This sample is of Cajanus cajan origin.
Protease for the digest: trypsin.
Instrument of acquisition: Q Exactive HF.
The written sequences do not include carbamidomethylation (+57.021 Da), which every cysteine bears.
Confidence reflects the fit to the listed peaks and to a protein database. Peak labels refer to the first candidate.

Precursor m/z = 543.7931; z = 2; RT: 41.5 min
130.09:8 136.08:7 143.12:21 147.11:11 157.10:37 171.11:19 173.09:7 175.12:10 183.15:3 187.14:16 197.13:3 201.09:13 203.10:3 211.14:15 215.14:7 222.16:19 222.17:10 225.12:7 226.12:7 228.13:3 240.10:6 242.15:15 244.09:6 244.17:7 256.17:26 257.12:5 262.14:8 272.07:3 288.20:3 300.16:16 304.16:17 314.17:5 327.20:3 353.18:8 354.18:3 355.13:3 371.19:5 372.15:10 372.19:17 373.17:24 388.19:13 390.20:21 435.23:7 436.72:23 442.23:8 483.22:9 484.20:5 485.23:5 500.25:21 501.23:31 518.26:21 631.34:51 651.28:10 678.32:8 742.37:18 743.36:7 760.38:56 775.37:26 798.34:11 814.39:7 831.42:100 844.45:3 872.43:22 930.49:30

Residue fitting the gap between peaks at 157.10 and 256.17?
For a gap of 99.07, the match is valine (V), with residue mass 99.07.

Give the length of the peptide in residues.
Residues: 10.

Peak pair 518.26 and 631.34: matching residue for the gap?
Measured gap 113.08 versus residue mass 113.08: a match to leucine or isoleucine (L/I).

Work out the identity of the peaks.
130.09 = y1-NH3+; 143.12 = VA-CO internal; 147.11 = y1+; 157.10 = b2+; 171.11 = VA internal; 173.09 = AE-CO internal; 201.09 = AE internal; 242.15 = IQ internal; 244.09 = QD internal; 256.17 = b3+; 257.12 = QQ internal; 262.14 = y2+; 300.16 = VAE internal; 314.17 = AEI internal; 327.20 = b4+; 353.18 = EIQ-H2O internal; 371.19 = EIQ internal; 372.15 = QQD internal; 372.19 = y3-H2O+; 373.17 = y3-NH3+; 390.20 = y3+; 442.23 = AEIQ internal; 485.23 = IQQD internal; 500.25 = y4-H2O+; 501.23 = y4-NH3+; 518.26 = y4+; 631.34 = y5+; 742.37 = y6-H2O+; 743.36 = y6-NH3+; 760.38 = y6+; 814.39 = y7-NH3+; 831.42 = y7+; 930.49 = y8+

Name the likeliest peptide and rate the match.
- GVVAEIQQDK (prob. 99%)
Further peaks fit a co-eluting peptide: TIPPNEPYR [z=2] - 175.12 = y1+; 215.14 = b2+; 435.23 = y3+; 678.32 = y5+; 775.37 = y6+; 872.43 = y7+